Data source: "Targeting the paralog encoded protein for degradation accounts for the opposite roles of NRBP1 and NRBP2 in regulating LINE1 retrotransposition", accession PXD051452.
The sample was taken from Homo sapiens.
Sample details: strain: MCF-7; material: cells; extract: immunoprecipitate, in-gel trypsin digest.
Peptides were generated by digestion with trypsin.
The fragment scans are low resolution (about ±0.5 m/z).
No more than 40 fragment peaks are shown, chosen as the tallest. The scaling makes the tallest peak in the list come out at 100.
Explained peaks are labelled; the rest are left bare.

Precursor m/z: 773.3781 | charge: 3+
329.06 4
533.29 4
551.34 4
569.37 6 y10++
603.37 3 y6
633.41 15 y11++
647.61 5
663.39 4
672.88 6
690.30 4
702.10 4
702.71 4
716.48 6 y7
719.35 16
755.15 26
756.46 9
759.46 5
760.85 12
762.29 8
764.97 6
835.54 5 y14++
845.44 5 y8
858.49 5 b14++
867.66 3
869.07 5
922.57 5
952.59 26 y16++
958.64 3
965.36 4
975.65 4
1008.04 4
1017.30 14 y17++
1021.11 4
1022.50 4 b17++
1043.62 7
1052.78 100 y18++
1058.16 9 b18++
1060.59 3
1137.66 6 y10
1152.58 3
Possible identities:
- AE[+14.0157]AESM[+15.9949]YQIKYEELQSLAGK [0.85]
PTMs: methylation on E2 and oxidation on M6; Theoretical neutral mass: 2317.1148 Da; Error: -1.0 ppm; Intensity explained: 55%; Bonds covered: 11 of 19; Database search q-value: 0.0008; From protein: Keratin, type II cytoskeletal 8 (KRT8, P05787); Neutral mass: 2317.112 Da